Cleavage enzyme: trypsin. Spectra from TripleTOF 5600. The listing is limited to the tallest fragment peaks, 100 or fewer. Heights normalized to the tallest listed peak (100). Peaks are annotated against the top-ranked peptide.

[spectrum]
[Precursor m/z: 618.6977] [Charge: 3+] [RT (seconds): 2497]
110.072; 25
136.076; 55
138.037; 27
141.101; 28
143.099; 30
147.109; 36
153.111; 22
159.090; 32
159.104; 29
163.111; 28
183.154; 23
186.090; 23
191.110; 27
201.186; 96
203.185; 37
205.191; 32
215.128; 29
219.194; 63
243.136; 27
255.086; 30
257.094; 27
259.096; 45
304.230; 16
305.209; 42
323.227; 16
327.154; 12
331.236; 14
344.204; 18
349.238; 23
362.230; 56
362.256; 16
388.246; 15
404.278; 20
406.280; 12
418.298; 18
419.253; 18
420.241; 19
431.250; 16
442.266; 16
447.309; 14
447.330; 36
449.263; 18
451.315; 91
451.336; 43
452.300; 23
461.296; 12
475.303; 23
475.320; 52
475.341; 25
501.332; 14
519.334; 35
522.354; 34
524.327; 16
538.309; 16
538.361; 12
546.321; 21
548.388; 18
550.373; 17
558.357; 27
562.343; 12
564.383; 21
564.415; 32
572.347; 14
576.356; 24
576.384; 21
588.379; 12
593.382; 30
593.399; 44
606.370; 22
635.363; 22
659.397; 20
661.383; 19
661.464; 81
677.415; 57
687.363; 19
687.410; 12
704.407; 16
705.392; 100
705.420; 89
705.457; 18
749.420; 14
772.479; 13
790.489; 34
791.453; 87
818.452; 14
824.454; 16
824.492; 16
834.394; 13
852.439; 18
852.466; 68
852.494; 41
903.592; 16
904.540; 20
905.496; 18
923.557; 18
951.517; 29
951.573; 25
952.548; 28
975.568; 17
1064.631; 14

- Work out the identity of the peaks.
  331.236  y3++
362.230  b1
447.330  a2
451.315  y1
452.300  y5++
475.320  b2
558.357  b3-H2O
576.356  b3
661.464  y3
677.415  a4
687.410  b4-H2O
705.420  b4
772.479  y4-H2O
790.489  y4
852.466  b5
903.592  y5
1064.631  b7

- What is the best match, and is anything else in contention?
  {"[iTRAQ8plex]-GLTEFVLEPLK[iTRAQ8plex]": 0.99}

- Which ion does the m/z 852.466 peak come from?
  m/z: 852.466 | Ion: b5 | Description: the first 5 residues (GLTEF), charge 1+